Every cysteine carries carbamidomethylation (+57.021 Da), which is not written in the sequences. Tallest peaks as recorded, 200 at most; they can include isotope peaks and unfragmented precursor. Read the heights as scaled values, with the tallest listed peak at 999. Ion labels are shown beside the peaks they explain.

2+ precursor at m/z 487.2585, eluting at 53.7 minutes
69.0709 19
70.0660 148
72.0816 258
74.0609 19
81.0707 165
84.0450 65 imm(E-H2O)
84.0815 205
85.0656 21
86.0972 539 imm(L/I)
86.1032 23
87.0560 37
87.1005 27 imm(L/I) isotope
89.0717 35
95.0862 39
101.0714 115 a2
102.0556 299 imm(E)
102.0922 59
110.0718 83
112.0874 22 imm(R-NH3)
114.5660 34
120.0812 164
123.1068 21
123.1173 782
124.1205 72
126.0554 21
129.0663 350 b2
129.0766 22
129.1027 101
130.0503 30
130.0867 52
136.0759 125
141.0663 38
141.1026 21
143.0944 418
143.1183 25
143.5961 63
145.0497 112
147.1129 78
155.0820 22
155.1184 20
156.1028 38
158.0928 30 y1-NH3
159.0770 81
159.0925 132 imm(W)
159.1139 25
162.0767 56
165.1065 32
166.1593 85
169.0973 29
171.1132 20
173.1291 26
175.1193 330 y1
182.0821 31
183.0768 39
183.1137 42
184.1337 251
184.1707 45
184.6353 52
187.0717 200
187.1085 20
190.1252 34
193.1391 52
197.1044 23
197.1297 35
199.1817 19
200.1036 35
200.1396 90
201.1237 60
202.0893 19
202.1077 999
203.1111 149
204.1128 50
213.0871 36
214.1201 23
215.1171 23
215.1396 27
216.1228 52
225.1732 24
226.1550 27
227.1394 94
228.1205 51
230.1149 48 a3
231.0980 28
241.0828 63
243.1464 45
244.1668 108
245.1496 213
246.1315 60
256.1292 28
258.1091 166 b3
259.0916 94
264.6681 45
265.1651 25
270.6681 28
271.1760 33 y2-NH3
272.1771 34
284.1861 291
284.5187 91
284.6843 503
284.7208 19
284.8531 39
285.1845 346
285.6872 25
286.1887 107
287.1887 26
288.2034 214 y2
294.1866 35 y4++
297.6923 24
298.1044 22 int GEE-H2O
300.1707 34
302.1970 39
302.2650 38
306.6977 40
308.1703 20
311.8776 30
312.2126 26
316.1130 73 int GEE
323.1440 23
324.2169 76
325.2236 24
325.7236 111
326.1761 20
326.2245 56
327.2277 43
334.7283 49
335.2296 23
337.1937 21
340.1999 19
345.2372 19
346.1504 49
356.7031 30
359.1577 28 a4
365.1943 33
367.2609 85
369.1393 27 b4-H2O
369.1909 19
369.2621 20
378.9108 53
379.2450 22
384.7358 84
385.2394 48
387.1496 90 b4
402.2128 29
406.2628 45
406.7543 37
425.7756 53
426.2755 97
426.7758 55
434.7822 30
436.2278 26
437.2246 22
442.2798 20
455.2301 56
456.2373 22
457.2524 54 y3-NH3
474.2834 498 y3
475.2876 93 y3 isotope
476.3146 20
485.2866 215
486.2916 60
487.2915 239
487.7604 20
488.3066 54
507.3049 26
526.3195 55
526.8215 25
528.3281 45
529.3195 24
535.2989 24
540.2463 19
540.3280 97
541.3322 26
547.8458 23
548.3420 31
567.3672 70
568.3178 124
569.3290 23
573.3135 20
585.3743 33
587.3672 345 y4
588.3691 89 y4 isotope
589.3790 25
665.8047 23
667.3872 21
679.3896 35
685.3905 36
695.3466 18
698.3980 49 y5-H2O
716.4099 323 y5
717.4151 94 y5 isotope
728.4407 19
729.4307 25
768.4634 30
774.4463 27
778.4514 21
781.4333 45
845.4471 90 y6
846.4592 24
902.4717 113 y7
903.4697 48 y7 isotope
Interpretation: AGEEIWLR (0.99)
Mods: none
Calculated mass: 972.5029 Da
Precursor error: -0.4 ppm
Intensity explained: 27%
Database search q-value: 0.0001
Source protein: aspartate--tRNA ligase (ASPRS, D7FT77)
Position in protein: 161-168
Taxon: Ectocarpus siliculosus
Order not fixed by the main ion series: none
Probably co-isolated: GRPGSIVNISSVVAHGGIPK, charge 4, m/z 487.03; its peaks: y1 147.1129 | y2 244.1668 | b6 568.3178 | b7 667.3872 | y7 679.3896 | b8 781.4333

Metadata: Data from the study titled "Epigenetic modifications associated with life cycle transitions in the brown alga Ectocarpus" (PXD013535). The sample was obtained from Ectocarpus siliculosus. Conditions of this sample: strain: Ec32; material: histones from isolated nuclei; extract: acid-extracted histones, SDS-PAGE gel band, protease digest. The protease here was trypsin. Instrument and fragmentation method: Q Exactive HF-X, HCD.